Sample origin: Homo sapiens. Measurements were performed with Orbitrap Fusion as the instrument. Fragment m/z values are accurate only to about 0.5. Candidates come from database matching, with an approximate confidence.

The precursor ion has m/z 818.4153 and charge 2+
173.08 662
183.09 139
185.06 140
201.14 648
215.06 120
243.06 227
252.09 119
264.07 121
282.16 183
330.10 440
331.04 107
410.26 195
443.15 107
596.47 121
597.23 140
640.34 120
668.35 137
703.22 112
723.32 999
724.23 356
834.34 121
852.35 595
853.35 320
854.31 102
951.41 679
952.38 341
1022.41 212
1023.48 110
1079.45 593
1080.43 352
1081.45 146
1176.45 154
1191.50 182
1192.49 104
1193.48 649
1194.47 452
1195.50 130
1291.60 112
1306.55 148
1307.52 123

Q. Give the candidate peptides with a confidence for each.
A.
- SLELNGAVEPSEGAPR[Label:13C(6)15N(4)] 0.99

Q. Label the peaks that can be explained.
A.
* 173.08 = a2
* 183.09 = b2-H2O
* 185.06 = y1
* 201.14 = b2
* 264.07 = y2-H2O
* 282.16 = y2
* 330.10 = b3
* 410.26 = y4
* 443.15 = b4
* 597.23 = b6-NH3
* 668.35 = b7-NH3
* 723.32 = y7
* 724.23 = y7 isotope
* 834.34 = y8-H2O
* 852.35 = y8
* 853.35 = y8 isotope
* 951.41 = y9
* 952.38 = y9 isotope
* 1022.41 = y10
* 1023.48 = y10 isotope
* 1079.45 = y11
* 1080.43 = y11 isotope
* 1176.45 = y12-NH3
* 1193.48 = y12
* 1194.47 = y12 isotope
* 1306.55 = y13
* 1307.52 = y13 isotope

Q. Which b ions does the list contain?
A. b2, b3 and b4.

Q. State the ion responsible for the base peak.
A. m/z 723.32 represents y7, namely the last 7 residues (PSEGAPR), charge 1+.